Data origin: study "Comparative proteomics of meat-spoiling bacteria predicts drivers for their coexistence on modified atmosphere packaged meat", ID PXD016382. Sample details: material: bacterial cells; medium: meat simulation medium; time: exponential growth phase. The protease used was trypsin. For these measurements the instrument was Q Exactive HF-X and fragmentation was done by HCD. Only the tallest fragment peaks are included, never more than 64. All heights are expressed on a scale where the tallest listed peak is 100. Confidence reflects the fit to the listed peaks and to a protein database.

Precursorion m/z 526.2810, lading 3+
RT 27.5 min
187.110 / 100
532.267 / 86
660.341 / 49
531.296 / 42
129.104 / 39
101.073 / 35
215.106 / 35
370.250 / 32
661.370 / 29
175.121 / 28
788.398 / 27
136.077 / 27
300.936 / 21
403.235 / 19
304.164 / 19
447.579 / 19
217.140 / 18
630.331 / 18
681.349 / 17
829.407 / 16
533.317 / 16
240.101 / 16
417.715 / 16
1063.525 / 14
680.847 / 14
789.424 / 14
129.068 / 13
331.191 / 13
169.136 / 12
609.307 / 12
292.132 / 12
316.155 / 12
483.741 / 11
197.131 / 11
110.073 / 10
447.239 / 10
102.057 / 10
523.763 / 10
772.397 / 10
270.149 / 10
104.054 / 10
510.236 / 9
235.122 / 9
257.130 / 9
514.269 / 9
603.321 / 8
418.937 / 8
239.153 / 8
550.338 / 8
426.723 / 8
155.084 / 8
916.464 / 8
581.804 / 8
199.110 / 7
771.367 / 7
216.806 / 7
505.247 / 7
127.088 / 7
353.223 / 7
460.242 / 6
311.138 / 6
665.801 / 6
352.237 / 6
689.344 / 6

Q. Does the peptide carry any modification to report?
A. No.

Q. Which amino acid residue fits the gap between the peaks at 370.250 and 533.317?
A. Measured gap 163.067 versus residue mass 163.063: a match to tyrosine (Y).

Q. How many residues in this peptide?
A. Number of residues: 12.

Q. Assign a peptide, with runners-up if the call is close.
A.
- KQIYQQQEQVER [very high]

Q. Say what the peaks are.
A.
660.341 → y5
531.296 → y4
101.073 → Q immonium
370.250 → b3
661.370 → b5
175.121 → y1
788.398 → y6
136.077 → Y immonium
403.235 → y3
304.164 → y2
533.317 → b4
789.424 → b6
331.191 → b5++
102.057 → E immonium
772.397 → b6-NH3
514.269 → y4-NH3
239.153 → b2-H2O
916.464 → y7
771.367 → y6-NH3
353.223 → b3-NH3
352.237 → b3-H2O

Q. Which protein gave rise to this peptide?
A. Uncharacterized protein (CKN69_03850, A0A7Z8D130, Carnobacterium divergens), residues 79 to 90.

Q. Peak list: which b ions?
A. b3, b4, b5 and b6.